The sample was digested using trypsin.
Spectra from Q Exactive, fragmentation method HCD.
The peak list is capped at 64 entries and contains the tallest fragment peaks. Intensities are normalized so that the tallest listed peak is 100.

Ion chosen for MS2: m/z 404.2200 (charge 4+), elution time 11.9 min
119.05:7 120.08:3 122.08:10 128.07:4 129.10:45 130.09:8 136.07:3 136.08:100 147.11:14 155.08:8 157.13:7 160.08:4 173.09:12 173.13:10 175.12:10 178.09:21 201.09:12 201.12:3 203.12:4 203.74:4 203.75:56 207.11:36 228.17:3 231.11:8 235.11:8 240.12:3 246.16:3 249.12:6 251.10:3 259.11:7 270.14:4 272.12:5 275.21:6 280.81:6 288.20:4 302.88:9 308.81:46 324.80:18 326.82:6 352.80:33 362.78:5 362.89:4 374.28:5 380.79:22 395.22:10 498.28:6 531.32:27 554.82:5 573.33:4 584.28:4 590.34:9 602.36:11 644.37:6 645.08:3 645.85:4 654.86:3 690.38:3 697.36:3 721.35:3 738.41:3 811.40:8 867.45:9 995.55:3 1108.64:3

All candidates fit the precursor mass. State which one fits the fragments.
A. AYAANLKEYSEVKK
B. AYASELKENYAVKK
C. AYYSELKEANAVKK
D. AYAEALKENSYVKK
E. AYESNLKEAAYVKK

D. The number of matched b and y ions is 7 for A, 6 for B, 5 for C, 13 for D and 5 for E.

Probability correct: 99%
Peaks accounted for:
ion	m/z
y1-H2O	129.10
y1-NH3	130.09
imm. Y	136.08
y1	147.11
a2	207.11
b2	235.11
internal-AEA	272.12
y2	275.21
y3	374.28
y8^2	498.28
y9^2	554.82
y10^2	590.34
y11-H2O^2	645.85
y11^2	654.86
y12^2	690.38
y6	738.41
y7	867.45
y8	995.55
y9	1108.64